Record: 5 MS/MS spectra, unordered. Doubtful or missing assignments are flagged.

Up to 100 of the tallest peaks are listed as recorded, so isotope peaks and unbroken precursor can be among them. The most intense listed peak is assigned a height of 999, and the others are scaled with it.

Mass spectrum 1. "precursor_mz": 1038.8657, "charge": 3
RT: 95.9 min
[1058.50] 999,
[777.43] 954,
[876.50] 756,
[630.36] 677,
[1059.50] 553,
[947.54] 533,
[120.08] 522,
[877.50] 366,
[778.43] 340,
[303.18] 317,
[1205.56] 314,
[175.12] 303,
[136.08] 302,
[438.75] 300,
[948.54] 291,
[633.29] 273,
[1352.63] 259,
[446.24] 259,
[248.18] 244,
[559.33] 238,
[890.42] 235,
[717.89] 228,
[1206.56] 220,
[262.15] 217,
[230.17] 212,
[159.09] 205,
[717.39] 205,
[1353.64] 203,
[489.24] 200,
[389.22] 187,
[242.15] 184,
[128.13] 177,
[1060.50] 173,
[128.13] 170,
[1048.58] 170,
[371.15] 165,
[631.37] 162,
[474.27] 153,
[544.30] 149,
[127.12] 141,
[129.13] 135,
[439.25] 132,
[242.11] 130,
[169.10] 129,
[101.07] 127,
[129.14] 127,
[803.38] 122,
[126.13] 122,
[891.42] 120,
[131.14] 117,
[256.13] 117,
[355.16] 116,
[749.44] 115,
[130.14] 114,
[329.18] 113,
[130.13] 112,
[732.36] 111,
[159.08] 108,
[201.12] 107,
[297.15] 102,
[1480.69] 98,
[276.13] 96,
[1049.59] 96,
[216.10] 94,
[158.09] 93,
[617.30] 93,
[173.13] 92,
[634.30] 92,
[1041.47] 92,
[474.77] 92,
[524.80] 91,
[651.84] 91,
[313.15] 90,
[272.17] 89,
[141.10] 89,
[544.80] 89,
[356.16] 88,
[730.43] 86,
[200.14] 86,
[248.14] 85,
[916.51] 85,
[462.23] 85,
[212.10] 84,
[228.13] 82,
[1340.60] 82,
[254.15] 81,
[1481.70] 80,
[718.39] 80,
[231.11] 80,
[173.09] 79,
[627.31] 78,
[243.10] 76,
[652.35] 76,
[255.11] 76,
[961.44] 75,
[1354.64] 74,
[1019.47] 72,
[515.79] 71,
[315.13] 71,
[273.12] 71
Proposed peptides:
#1 (tmt)-SEIAFVATGTNLSLQFFPASWQGEQR picked at isotope +1 (0.98)
Intensity explained: 74%; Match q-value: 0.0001; Measured neutral mass: 3113.575 Da (M+1 peak)
Fragment assignments:
* 1058.50 = y9
* 777.43 = b5
* 876.50 = b6
* 630.36 = b4
* 1059.50 = y9 isotope
* 947.54 = b7
* 120.08 = imm(F)
* 877.50 = b6 isotope
* 778.43 = b5 isotope
* 303.18 = y2
* 1205.56 = y10
* 175.12 = y1
* 948.54 = b7 isotope
* 1352.63 = y11
* 446.24 = b2
* 559.33 = b3
* 890.42 = y7
* 230.17 = cleaved tag
* 159.09 = imm(W)
* 1353.64 = y11 isotope
* 489.24 = y4
* 389.22 = int(LQF)
* 242.15 = int(LQ)
* 128.13 = tag reporter
* 1060.50 = y9 2nd isotope
* 128.13 = tag reporter
* 1048.58 = b8
* 631.37 = b4 isotope
* 127.12 = tag reporter
* 129.13 = tag reporter
* 169.10 = int(PA)
* 101.07 = imm(Q)
* 129.14 = tag reporter
* 803.38 = y6
* 126.13 = tag reporter
* 891.42 = y7 isotope
* 131.14 = tag reporter
* 256.13 = int(PAS)
* 749.44 = a5
* 130.14 = tag reporter
* 329.18 = int(TNL)
* 130.13 = tag reporter
* 159.08 = int(TG)
* 201.12 = int(LS)
* 1480.69 = y12
* 276.13 = int(QF)
* 1049.59 = b8 isotope
* 216.10 = int(TN)
* 158.09 = y1-17
* 617.30 = y5
* 173.13 = int(LS-28)
* 1041.47 = y9-17
* 141.10 = int(PA-28)
* 200.14 = int(NL-28)
* 248.14 = int(QF-28)
* 228.13 = int(NL)
* 1481.70 = y12 isotope
* 173.09 = int(AT)
* 255.11 = int(GTN-18)
* 961.44 = y8
* 1354.64 = y11 2nd isotope
* 315.13 = int(QGE)
* 273.12 = int(GTN)

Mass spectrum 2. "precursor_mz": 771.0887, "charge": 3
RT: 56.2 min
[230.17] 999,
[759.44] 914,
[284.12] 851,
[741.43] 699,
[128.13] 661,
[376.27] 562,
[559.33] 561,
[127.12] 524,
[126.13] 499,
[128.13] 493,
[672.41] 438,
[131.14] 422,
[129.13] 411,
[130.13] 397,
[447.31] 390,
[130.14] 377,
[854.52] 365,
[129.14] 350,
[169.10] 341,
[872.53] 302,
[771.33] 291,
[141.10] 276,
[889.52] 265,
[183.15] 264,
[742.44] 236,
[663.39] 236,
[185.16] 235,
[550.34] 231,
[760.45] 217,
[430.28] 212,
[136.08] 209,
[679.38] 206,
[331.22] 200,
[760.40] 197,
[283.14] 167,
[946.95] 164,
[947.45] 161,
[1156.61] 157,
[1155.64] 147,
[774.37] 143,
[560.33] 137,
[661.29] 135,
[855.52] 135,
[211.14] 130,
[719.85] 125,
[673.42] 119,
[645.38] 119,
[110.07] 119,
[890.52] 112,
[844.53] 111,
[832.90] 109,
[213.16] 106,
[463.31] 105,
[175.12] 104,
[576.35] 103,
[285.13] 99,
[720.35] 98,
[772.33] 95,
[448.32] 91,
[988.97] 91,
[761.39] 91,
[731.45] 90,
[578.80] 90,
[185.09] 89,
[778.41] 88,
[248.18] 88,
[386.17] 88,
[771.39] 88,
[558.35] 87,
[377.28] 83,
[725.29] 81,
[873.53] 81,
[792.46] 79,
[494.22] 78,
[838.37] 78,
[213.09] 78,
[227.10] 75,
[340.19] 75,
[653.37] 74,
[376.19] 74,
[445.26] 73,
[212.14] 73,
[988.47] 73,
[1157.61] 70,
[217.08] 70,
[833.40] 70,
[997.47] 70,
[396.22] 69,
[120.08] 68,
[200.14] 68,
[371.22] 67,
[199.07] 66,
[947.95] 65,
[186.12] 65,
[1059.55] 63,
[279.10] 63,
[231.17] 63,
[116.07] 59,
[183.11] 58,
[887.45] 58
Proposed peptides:
#1 (tmt)-TVELSIPADPAN(-nh3)LDSEAK(tmt) (0.35)
#2 another sequence or form (0.65)
Measured neutral mass: 2310.244 Da
Fragment assignments:
* 230.17 = cleaved tag
* 759.44 = b5
* 284.12 = int(PAD)
* 741.43 = b5-18
* 128.13 = tag reporter
* 376.27 = y1
* 559.33 = b3
* 127.12 = tag reporter
* 126.13 = tag reporter
* 128.13 = tag reporter
* 672.41 = b4
* 131.14 = tag reporter
* 129.13 = tag reporter
* 130.13 = tag reporter
* 447.31 = y2
* 130.14 = tag reporter
* 854.52 = b6-18
* 129.14 = tag reporter
* 169.10 = int(PA)
* 872.53 = b6
* 141.10 = int(PA-28)
* 183.15 = int(IP-28)
* 742.44 = b5-18 isotope
* 663.39 = y4
* 760.45 = b5 isotope
* 430.28 = b2
* 331.22 = b1
* 760.40 = y5-18
* 1156.61 = y9
* 1155.64 = b9
* 560.33 = b3 isotope
* 855.52 = b6-18 isotope
* 211.14 = int(IP)
* 673.42 = b4 isotope
* 645.38 = y4-18
* 844.53 = a6
* 576.35 = y3
* 285.13 = int(PAD) isotope
* 448.32 = y2 isotope
* 731.45 = a5
* 578.80 = y9^2
* 185.09 = int(DP-28)
* 778.41 = y5
* 558.35 = y3-18
* 377.28 = y1 isotope
* 873.53 = b6 isotope
* 494.22 = int(PAN(-nh3)LD)
* 213.09 = int(DP)
* 1157.61 = y9 isotope
* 217.08 = int(SE)
* 199.07 = int(SE-18)
* 1059.55 = y8
* 231.17 = cleaved tag isotope

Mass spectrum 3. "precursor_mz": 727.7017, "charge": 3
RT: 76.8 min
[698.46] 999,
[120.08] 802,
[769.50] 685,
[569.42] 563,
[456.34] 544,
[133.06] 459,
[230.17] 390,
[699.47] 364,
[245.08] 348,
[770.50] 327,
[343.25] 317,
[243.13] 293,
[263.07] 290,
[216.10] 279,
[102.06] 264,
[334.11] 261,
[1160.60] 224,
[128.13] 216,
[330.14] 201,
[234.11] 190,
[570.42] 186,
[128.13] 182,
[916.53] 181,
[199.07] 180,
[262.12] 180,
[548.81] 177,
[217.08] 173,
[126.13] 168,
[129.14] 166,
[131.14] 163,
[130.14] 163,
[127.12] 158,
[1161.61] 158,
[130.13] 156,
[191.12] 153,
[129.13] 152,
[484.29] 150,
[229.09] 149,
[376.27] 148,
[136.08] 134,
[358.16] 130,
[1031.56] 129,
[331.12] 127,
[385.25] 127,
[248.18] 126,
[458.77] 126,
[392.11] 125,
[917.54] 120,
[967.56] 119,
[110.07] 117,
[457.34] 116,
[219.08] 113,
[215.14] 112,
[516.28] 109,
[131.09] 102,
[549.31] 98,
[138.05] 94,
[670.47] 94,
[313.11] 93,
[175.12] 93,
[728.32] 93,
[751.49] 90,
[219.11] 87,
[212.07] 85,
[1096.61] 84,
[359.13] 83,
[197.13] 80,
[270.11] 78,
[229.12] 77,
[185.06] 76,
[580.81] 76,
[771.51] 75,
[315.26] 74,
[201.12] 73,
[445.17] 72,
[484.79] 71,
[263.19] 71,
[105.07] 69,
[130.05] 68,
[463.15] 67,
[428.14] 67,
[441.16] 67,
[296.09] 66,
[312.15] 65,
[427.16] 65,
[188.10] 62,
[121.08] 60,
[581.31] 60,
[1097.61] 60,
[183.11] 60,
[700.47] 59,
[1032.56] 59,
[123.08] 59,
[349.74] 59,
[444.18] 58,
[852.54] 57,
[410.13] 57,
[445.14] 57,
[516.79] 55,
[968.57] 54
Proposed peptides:
#1 (tmt)-LLLEAM(ox)DELEVAFNNTN (0.99)
Precursor mass error: -1.9 ppm; Intensity explained: 78%; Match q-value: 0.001; Measured neutral mass: 2180.083 Da; Cleavage: one end was not made by the enzyme
Fragment assignments:
* 698.46 = b4
* 120.08 = imm(F)
* 769.50 = b5
* 569.42 = b3
* 456.34 = b2
* 133.06 = y1
* 230.17 = cleaved tag
* 699.47 = b4 isotope
* 245.08 = int(DE)
* 770.50 = b5 isotope
* 343.25 = b1
* 243.13 = int(LE)
* 263.07 = int(M(ox)D)
* 216.10 = y2-18
* 102.06 = imm(E)
* 334.11 = int(AM(ox)D)
* 1160.60 = b8
* 128.13 = tag reporter
* 330.14 = y3-18
* 234.11 = y2
* 570.42 = b3 isotope
* 128.13 = tag reporter
* 916.53 = b6
* 262.12 = int(FN)
* 217.08 = y2-17
* 126.13 = tag reporter
* 129.14 = tag reporter
* 131.14 = tag reporter
* 130.14 = tag reporter
* 127.12 = tag reporter
* 1161.61 = b8 isotope
* 130.13 = tag reporter
* 191.12 = int(AF-28)
* 129.13 = tag reporter
* 229.09 = int(NN)
* 358.16 = int(DEL)
* 1031.56 = b7
* 331.12 = y3-17
* 392.11 = int(M(ox)DE)
* 917.54 = b6 isotope
* 967.56 = b7-64
* 457.34 = b2 isotope
* 219.08 = int(AM(ox))
* 215.14 = int(LE-28)
* 670.47 = a4
* 751.49 = b5-18
* 219.11 = int(AF)
* 1096.61 = b8-64
* 229.12 = int(EV)
* 771.51 = b5 2nd isotope
* 315.26 = a1
* 201.12 = int(EV-28)
* 445.17 = y4-17
* 463.15 = int(EAM(ox)D)
* 121.08 = imm(F) isotope
* 1097.61 = b8-64 isotope
* 700.47 = b4 2nd isotope
* 1032.56 = b7 isotope
* 444.18 = y4-18
* 852.54 = b6-64
* 968.57 = b7-64 isotope

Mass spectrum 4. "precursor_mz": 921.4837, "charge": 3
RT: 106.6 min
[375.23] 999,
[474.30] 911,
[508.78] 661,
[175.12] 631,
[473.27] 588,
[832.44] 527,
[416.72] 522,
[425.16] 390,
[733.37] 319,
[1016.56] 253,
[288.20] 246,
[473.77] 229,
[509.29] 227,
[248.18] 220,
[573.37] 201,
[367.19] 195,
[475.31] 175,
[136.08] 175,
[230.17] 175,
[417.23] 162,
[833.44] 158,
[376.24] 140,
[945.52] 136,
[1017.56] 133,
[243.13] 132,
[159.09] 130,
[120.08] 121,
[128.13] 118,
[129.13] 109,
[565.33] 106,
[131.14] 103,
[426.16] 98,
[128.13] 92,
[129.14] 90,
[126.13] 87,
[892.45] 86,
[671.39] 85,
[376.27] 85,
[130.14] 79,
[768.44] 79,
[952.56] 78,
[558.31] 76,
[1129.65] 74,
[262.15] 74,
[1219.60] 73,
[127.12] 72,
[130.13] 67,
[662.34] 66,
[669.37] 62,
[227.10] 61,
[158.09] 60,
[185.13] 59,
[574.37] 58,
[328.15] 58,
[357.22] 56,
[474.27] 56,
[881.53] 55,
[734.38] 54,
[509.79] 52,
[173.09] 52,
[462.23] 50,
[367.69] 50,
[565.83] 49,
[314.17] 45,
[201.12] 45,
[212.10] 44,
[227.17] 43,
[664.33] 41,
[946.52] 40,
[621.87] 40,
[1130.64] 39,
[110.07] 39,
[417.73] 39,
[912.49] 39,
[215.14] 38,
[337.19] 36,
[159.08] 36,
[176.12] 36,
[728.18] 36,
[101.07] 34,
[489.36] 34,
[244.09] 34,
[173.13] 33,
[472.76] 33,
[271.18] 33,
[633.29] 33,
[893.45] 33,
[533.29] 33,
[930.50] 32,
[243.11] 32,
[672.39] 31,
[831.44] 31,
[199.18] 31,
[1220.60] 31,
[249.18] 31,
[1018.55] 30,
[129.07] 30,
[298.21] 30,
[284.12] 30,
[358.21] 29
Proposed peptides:
#1 (tmt)-M(ox)GVEAVIALLEATPETPAC(triox)VVSLR (0.85)
#2 another sequence or form (0.15)
Precursor mass error: -5.5 ppm; Intensity explained: 59%; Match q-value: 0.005; Measured neutral mass: 2761.429 Da
Fragment assignments:
* 375.23 = y3
* 474.30 = y4
* 175.12 = y1
* 832.44 = b6
* 733.37 = b5
* 1016.56 = b8
* 288.20 = y2
* 573.37 = y5
* 475.31 = y4 isotope
* 230.17 = cleaved tag
* 833.44 = b6 isotope
* 376.24 = y3 isotope
* 945.52 = b7
* 1017.56 = b8 isotope
* 243.13 = int(LE)
* 128.13 = tag reporter
* 129.13 = tag reporter
* 131.14 = tag reporter
* 128.13 = tag reporter
* 129.14 = tag reporter
* 126.13 = tag reporter
* 892.45 = y8
* 130.14 = tag reporter
* 768.44 = b6-64
* 952.56 = b8-64
* 1129.65 = b9
* 1219.60 = y11
* 127.12 = tag reporter
* 130.13 = tag reporter
* 662.34 = b4
* 669.37 = b5-64
* 227.10 = int(PE)
* 158.09 = y1-17
* 185.13 = int(IA)
* 574.37 = y5 isotope
* 328.15 = int(TPE)
* 357.22 = y3-18
* 881.53 = b7-64
* 734.38 = b5 isotope
* 173.09 = int(AT)
* 314.17 = int(LEA)
* 201.12 = int(SL)
* 227.17 = int(LL)
* 946.52 = b7 isotope
* 1130.64 = b9 isotope
* 215.14 = int(LE-28)
* 176.12 = y1 isotope
* 173.13 = int(SL-28)
* 271.18 = y2-17
* 893.45 = y8 isotope
* 533.29 = b3
* 199.18 = int(LL-28)
* 1220.60 = y11 isotope
* 298.21 = int(IAL)
* 358.21 = y3-17

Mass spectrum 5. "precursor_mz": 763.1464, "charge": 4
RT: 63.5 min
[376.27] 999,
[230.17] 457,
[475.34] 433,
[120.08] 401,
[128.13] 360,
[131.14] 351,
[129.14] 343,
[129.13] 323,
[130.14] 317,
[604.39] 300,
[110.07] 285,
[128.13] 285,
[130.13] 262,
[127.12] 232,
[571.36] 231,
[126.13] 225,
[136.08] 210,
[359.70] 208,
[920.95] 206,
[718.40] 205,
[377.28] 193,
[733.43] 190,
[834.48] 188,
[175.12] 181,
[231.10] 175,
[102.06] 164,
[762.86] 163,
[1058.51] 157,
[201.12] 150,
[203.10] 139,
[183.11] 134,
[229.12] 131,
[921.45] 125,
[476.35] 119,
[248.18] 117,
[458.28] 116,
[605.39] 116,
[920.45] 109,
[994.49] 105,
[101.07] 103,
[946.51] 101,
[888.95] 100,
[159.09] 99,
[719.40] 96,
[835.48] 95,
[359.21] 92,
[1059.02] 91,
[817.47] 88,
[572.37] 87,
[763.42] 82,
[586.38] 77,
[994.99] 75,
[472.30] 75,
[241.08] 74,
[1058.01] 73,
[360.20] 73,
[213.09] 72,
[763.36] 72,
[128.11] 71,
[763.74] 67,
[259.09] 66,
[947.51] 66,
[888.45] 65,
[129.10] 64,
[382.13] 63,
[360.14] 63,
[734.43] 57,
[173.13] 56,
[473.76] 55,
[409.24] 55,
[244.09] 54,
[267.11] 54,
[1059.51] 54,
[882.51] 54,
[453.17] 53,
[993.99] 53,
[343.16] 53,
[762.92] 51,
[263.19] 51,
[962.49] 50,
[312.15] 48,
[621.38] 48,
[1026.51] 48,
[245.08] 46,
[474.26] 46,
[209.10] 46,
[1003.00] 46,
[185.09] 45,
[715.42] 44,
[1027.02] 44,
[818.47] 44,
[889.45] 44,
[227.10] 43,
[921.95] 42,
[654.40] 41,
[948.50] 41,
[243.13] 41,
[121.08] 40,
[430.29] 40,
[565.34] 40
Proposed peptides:
#1 (tmt)-EVLM(ox)VEVENVAHEDFQVTEEVK(tmt) picked at isotope +2 (0.99)
Intensity explained: 81%; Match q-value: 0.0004; Measured neutral mass: 3048.556 Da (M+2 peak)
Fragment assignments:
* 376.27 = y1
* 230.17 = cleaved tag
* 475.34 = y2
* 120.08 = imm(F)
* 128.13 = tag reporter
* 131.14 = tag reporter
* 129.14 = tag reporter
* 129.13 = tag reporter
* 130.14 = tag reporter
* 604.39 = y3
* 110.07 = imm(H)
* 128.13 = tag reporter
* 130.13 = tag reporter
* 127.12 = tag reporter
* 571.36 = b3
* 126.13 = tag reporter
* 920.95 = b14^2 isotope
* 718.40 = b4
* 377.28 = y1 isotope
* 733.43 = y4
* 834.48 = y5
* 231.10 = int(TE)
* 102.06 = imm(E)
* 1058.51 = b16^2 isotope
* 201.12 = int(VT)
* 203.10 = int(TE-28)
* 183.11 = int(VT-18)
* 229.12 = int(VE)
* 921.45 = b14^2 2nd isotope
* 476.35 = y2 isotope
* 458.28 = b2
* 605.39 = y3 isotope
* 920.45 = b14^2
* 994.49 = b15^2 isotope
* 101.07 = imm(Q)
* 946.51 = b6
* 719.40 = b4 isotope
* 835.48 = y5 isotope
* 359.21 = b1
* 1059.02 = b16^2 2nd isotope
* 817.47 = b5
* 572.37 = b3 isotope
* 586.38 = y3-18
* 994.99 = b15^2 2nd isotope
* 241.08 = int(EE-18)
* 1058.01 = b16^2
* 213.09 = int(TE-18)
* 259.09 = int(EE)
* 947.51 = b6 isotope
* 382.13 = int(HED)
* 360.14 = int(TEE)
* 734.43 = y4 isotope
* 173.13 = int(VT-28)
* 244.09 = int(EN)
* 267.11 = int(HE)
* 1059.51 = b16^2 3rd isotope
* 882.51 = b6-64
* 453.17 = int(AHED)
* 993.99 = b15^2
* 343.16 = int(VEN)
* 245.08 = int(ED)
* 209.10 = int(AH)
* 715.42 = y4-18
* 818.47 = b5 isotope
* 921.95 = b14^2 3rd isotope
* 654.40 = b4-64
* 121.08 = imm(F) isotope
* 430.29 = a2

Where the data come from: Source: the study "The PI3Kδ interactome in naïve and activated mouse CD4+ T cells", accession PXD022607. Material from Mus musculus was analysed. Proteolytic enzyme: trypsin. For these measurements the instrument was Q Exactive Plus and fragmentation was done by HCD.